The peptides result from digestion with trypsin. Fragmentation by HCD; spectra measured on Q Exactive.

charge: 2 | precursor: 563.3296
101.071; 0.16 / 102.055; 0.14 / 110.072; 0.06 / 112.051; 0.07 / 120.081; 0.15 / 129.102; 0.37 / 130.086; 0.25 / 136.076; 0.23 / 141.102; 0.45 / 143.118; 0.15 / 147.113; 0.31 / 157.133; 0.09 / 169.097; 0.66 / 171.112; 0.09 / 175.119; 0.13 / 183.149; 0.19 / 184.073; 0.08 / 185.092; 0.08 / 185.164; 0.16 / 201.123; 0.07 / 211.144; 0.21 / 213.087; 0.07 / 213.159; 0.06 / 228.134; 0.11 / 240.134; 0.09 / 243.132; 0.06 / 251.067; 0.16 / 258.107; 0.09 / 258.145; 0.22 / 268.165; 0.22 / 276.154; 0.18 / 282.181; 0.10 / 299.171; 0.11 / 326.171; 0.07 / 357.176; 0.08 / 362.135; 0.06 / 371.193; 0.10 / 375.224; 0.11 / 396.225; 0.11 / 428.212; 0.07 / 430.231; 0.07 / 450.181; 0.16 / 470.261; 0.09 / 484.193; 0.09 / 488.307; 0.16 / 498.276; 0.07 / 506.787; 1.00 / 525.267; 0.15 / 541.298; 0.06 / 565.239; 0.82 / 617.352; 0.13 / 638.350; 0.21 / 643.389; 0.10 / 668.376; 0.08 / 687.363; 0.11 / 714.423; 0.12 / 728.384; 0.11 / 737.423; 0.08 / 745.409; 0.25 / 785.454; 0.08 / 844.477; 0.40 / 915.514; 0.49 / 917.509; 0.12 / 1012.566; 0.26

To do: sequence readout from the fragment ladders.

Precursor (2+) at m/z 563.3296: neutral mass 1124.645 Da.

y ions, from the C-terminus, starting at water plus a proton (19.018):
y1 147.113: +128.095 = K
y2 276.154: +129.041 = E
y3 375.224: +99.070 = V
y4 488.307: +113.083 = L/I
y5 617.352: +129.045 = E
y6 745.409: +128.057 = Q
y7 844.477: +99.068 = V
y8 915.514: +71.037 = A
y9 1012.566: +97.052 = P
From the final y ion to the full peptide (MH+): 113.09 = L/I

With a proton (1.007) as the starting point, the b ladder from the N-terminus reads:
b2 211.144: +210.137 = possibly L/I + P (order not shown)
b3 282.181: +71.037 = A
b(n) 638.350: +356.169 = a gap that this step does not resolve

Matched to IPAVQELVEK, 1124.644 Da calc. These steps cannot tell L from I.

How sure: 99%
Fragment matches: Imm-Q at 101.071; Imm-E at 102.055; y1-H2O+ at 129.102; y1-NH3+ at 130.086; PA-CO internal at 141.102; AV-CO internal at 143.118; y1+ at 147.113; PA internal at 169.097; AV internal at 171.112; a2+ at 183.149; LV-CO internal at 185.164; b2+ at 211.144; LV internal at 213.159; VQ internal at 228.134; EL internal at 243.132; QE internal at 258.107; y2-H2O+ at 258.145; PAV internal at 268.165; y2+ at 276.154; b3+ at 282.181; AVQ internal at 299.171; VQE internal at 357.176; QEL internal at 371.193; y3+ at 375.224; PAVQ internal at 396.225; AVQE internal at 428.212; VQEL internal at 470.261; y4+ at 488.307; y9-NH3++ at 498.276; y9++ at 506.787; PAVQE internal at 525.267; y5+ at 617.352; b6+ at 638.350; y6-NH3+ at 728.384; y6+ at 745.409; y7+ at 844.477; y8+ at 915.514; y9+ at 1012.566